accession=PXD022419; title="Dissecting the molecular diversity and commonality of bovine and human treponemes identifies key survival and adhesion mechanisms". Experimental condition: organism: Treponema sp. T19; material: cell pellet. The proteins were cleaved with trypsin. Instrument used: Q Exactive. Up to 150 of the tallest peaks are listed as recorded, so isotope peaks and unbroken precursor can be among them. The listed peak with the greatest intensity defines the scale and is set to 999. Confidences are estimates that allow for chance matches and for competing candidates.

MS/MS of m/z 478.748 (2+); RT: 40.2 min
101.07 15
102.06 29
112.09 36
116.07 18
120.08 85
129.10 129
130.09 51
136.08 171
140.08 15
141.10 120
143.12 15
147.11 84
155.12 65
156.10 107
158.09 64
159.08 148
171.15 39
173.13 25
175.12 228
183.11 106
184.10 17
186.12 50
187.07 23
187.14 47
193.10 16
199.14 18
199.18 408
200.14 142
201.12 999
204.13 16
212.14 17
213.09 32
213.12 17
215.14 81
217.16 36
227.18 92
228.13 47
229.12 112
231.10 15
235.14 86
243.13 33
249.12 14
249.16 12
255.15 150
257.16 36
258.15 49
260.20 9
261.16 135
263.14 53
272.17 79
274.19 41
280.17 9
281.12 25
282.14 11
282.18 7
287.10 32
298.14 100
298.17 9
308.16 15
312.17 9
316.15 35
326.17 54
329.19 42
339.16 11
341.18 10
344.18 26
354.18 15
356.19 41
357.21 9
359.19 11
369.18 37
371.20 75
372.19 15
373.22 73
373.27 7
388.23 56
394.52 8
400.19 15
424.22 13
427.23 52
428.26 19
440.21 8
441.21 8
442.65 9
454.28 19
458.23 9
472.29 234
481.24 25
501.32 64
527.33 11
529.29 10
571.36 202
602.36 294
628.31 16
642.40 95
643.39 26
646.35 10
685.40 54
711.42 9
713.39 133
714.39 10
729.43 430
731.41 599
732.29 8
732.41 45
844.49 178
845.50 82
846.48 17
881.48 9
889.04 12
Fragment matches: 120.08 immonium F | 129.10 y1-H2O | 130.09 y1-NH3 | 136.08 immonium Y | 147.11 y1 | 186.12 y2-H2O | 200.14 a2 | 204.13 y2 | 228.13 b2 | 261.16 y3 | 329.19 b3 | 424.22 y4 | 481.24 y5 | 628.31 y6
Assignment: NITFGYGGK
Estimated confidence: fairly confident
PTMs: none; Molecular formula: C44H65N11O13; Calculated mass: 955.4763 Da; Matched intensity: 13%; Backbone bonds with an ion: 7 of 8